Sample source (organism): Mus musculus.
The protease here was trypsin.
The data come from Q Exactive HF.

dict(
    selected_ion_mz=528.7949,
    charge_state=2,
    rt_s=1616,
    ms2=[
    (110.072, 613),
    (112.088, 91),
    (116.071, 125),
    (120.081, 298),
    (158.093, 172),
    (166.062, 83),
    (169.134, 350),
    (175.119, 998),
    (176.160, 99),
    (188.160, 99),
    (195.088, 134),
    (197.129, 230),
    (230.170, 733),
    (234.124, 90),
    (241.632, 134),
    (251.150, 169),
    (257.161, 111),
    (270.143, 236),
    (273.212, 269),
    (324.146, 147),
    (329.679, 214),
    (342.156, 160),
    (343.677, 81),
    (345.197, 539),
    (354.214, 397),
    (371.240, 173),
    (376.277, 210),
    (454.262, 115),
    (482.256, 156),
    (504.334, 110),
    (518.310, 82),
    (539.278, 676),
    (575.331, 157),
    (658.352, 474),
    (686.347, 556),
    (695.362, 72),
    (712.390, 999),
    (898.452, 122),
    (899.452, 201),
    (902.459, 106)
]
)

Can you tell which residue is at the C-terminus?
R (arginine).

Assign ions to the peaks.
110.072 imm(H), 112.088 imm(R-NH3), 120.081 imm(F), 158.093 y1-NH3, 169.134 internal PV-CO, 175.119 y1, 195.088 internal HG, 197.129 internal PV, 230.170 intact tag, 257.161 y2-NH3, 342.156 internal HGF, 343.677 b4^2, 345.197 b1, 354.214 y3-NH3, 371.240 y3, 454.262 a2, 482.256 b2, 518.310 y4, 539.278 b3, 575.331 y5, 658.352 a4, 686.347 b4, 695.362 y6-NH3, 712.390 y6

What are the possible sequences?
1. (+229.16)-DHGFPVR (prob. 99%)

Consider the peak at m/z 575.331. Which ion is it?
m/z 575.331 is due to y5, that is, the last 5 residues (GFPVR), charge 1+.

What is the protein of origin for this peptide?
Sulfite oxidase, mitochondrial (Suox, Q8R086), residues 361 to 367.